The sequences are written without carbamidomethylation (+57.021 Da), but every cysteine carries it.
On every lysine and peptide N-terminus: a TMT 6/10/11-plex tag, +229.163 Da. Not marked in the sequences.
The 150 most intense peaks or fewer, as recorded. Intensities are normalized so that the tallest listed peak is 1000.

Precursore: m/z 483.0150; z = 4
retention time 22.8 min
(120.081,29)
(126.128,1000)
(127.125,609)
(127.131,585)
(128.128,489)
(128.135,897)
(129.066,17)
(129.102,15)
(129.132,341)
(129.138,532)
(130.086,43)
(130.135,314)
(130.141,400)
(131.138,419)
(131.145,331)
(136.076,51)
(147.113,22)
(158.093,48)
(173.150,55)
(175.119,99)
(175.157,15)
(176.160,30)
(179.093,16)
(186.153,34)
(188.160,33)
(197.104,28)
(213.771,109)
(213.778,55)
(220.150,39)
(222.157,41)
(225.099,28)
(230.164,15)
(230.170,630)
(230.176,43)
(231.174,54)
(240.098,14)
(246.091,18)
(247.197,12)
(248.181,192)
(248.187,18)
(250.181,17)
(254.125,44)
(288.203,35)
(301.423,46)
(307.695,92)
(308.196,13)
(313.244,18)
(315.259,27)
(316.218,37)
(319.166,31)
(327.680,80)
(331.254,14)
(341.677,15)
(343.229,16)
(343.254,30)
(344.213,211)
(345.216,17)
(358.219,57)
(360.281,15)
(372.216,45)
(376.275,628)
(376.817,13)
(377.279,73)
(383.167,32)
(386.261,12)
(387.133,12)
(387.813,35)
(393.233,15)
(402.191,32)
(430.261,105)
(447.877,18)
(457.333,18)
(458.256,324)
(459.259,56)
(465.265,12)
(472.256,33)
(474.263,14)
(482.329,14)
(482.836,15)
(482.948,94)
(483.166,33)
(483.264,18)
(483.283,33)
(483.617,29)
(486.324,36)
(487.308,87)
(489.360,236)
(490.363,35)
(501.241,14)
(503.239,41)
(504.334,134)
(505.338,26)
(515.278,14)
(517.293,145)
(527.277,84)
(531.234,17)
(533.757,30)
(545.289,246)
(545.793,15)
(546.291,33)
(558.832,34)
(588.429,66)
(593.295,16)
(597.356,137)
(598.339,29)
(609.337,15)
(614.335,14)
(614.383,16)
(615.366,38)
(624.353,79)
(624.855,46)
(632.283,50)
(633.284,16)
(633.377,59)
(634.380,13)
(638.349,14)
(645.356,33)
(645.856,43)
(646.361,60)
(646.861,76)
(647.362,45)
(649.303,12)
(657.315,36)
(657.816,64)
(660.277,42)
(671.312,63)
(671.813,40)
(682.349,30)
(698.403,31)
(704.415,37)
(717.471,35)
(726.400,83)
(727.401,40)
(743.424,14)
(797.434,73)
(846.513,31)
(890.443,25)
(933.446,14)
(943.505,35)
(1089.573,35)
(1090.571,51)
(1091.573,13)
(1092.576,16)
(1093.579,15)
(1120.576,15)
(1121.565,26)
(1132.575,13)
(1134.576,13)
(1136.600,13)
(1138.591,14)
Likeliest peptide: NNSHMNREEVIK, almost certain
Formula: C75[13C]8H139N23[15N]2O25S; Intensity explained: 71%; Backbone bonds with an ion: 10 of 11; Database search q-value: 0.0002; Organism: Mus musculus; Residues whose order the peaks leave open: N6-R7
Ion assignments:
- reporter ion, 126.128
- reporter ion, 127.125
- reporter ion, 127.131
- reporter ion, 128.128
- reporter ion, 128.135
- reporter ion, 129.132
- reporter ion, 129.138
- reporter ion, 130.135
- reporter ion, 130.141
- reporter ion, 131.138
- reporter ion, 131.145
- tag ion, 230.170
- tag ion M+1, 231.174
- a1+, 316.218
- b4++, 341.677
- b1+, 344.213
- b1+ M+1, 345.216
- y1+, 376.275
- y1+ M+1, 377.279
- int(MNR), 402.191
- a2+, 430.261
- b9+++, 447.877
- b2+, 458.256
- b2+ M+1, 459.259
- y2+, 489.360
- y2+ M+1, 490.363
- a3+, 517.293
- b3-H2O+, 527.277
- int(MNRE), 531.234
- b7-NH3++, 533.757
- b3+, 545.289
- b3+ M+1, 546.291
- y7++, 558.832
- y3+, 588.429
- y8++, 624.353
- y8++ M+1, 624.855
- b9++, 671.312
- b9++ M+1, 671.813
- b4+, 682.349
- y4+, 717.471
- y5+, 846.513
Probably mixed in: LRDEAEQK, charge 3, m/z 482.95; its peaks: y2+ 504.334, b3+ 614.383, y3+ 633.377, y4+ 704.415, b4+ 743.424, b6+ 943.505

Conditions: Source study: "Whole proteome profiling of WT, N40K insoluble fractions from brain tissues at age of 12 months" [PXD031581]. Sample from Mus musculus. Sample conditions: run type: fraction series; material: hippocampus; time: 12 months of age; extract: RIPA-insoluble fraction (8 M urea, 2% SDS); tmt mix: wild type and N40K transgenic; fraction: 33. Protease: trypsin. Setup: Q Exactive HF, HCD.